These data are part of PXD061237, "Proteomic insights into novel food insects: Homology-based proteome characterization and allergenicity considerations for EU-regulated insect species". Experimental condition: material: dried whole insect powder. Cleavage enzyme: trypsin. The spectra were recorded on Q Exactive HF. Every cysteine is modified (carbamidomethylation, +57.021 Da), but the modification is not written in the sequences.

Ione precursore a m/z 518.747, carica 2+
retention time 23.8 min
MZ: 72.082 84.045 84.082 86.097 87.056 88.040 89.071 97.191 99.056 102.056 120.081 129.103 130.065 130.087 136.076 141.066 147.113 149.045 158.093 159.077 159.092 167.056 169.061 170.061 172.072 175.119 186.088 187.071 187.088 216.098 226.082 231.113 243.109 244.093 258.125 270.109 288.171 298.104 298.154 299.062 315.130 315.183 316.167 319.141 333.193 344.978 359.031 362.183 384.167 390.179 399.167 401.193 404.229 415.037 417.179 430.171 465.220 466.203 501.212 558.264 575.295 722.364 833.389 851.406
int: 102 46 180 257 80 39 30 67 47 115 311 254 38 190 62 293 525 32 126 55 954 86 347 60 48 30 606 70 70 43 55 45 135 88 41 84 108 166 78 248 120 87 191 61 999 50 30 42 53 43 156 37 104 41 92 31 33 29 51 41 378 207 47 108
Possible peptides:
- ANEFGNAWK (firm, 99%)
Modifications: none; Chemical formula: C47H65N13O14; Calculated monoisotopic mass: 1035.4774 Da; Share of listed intensity explained: 73%; Protein: Apolipophorins (Q9U943); Protein positions: 2965-2973; Neutral mass: 1035.479 Da
Fragment matches:
* 84.045 = E-H2O immonium
* 84.082 = K-NH3 immonium
* 87.056 = N immonium
* 102.056 = E immonium
* 120.081 = F immonium
* 129.103 = y1-H2O
* 130.087 = y1-NH3
* 147.113 = y1
* 158.093 = a2
* 159.092 = W immonium
* 169.061 = b2-NH3
* 172.072 = internal GN
* 186.088 = b2
* 216.098 = internal NE-CO
* 226.082 = internal NE-H2O
* 243.109 = internal GNA
* 244.093 = internal NE
* 258.125 = internal AW
* 298.104 = b3-NH3
* 315.130 = b3
* 315.183 = y2-H2O
* 316.167 = y2-NH3
* 319.141 = internal FGN
* 333.193 = y2
* 390.179 = internal FGNA
* 404.229 = y3
* 501.212 = b5-H2O
* 558.264 = y5-NH3
* 575.295 = y5
* 722.364 = y6
* 833.389 = y7-H2O
* 851.406 = y7